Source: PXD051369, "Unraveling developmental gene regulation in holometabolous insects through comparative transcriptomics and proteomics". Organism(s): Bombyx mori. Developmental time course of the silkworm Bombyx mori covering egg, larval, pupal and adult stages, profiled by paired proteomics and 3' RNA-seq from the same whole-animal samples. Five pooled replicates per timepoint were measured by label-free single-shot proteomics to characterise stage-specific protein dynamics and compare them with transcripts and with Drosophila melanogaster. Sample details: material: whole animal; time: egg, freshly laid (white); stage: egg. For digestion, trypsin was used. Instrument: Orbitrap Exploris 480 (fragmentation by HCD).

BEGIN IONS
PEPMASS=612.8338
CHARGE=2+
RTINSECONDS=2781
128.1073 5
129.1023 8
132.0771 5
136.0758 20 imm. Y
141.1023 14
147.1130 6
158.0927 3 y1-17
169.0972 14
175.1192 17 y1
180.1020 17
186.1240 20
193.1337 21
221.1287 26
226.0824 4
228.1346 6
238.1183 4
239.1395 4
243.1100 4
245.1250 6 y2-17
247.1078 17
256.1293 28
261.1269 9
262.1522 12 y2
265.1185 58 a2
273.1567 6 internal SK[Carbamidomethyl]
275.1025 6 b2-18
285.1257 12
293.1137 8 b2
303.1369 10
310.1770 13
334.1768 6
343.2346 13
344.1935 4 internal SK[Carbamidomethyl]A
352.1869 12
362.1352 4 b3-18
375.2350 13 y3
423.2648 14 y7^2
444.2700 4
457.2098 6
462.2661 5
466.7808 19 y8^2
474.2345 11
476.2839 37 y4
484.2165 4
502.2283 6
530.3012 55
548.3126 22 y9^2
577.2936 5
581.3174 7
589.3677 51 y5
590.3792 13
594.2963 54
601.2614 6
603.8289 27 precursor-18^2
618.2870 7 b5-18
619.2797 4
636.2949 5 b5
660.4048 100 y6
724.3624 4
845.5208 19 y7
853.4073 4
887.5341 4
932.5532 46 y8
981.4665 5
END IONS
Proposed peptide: EYSK[Carbamidomethyl]ALTLSR
Match confidence: 0.90
Formula: C53H89N15O18; Calculated monoisotopic mass: 1223.6510 Da; Intensity explained: 52%; Bonds covered: 9 of 9; Residues the ladder does not order: none